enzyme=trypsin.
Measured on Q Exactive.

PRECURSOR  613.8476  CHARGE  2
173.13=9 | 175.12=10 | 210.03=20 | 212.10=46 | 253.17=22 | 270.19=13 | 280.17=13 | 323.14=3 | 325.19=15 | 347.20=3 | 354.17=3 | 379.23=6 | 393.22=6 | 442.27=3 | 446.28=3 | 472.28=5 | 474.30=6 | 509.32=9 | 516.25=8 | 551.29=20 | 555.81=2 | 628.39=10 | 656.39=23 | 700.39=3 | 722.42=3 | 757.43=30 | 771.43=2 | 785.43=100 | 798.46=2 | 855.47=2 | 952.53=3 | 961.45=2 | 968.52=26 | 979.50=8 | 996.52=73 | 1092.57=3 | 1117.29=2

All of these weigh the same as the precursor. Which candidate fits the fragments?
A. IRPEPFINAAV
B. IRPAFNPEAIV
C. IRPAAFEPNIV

C: IRPAAFEPNIV. For the b and y ions, the match counts are 1 for A, 2 for B and 7 for C.

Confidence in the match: firm
Ions assigned:
785.43	b7
996.52	b9
212.10	int(PN)
757.43	a7
656.39	b6
253.17	b2-17
325.19	int(PNI)
270.19	b2
628.39	a6
509.32	b5
516.25	int(PAAFE)
979.50	b9-17
393.22	b7^2
442.27	y4